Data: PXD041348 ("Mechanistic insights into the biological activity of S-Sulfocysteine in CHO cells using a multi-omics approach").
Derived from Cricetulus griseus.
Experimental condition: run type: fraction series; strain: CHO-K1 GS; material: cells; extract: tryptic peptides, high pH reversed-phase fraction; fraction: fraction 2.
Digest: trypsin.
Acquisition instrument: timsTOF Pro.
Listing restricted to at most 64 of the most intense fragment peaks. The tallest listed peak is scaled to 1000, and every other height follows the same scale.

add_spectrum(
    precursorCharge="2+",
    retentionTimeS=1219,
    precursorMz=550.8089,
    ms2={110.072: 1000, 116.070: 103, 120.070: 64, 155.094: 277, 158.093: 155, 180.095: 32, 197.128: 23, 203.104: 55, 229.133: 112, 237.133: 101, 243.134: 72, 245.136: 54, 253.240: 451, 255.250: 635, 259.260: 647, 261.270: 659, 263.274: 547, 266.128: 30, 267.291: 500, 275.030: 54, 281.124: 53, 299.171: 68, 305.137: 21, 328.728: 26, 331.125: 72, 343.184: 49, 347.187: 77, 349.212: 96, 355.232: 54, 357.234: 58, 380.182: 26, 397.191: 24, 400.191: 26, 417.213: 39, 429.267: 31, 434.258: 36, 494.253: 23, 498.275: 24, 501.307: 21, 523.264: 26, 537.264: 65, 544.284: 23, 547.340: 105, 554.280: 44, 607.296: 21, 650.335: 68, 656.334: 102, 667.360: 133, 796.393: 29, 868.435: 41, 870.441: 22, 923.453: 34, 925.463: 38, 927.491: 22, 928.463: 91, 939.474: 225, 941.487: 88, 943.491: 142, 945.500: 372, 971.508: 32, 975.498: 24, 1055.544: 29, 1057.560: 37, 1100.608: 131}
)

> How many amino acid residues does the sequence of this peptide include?
7 residues in total.

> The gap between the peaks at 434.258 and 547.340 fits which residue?
The step is 113.082; leucine or isoleucine (L/I) has residue mass 113.084 and matches it.

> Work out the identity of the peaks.
110.072 = immonium H; 158.093 = y1-NH3+; 400.191 = y4-NH3+; 417.213 = y4+; 434.258 = b1+; 547.340 = b2+; 554.280 = y5+; 650.335 = y6-NH3+; 667.360 = y6+; 1100.608 = p+

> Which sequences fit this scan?
[TMTpro]-ELHQGGR
How sure: 90%
Not ruled out: none found

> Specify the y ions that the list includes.
y4, y5 and y6.

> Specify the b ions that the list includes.
b1 and b2.

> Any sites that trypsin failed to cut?
None present.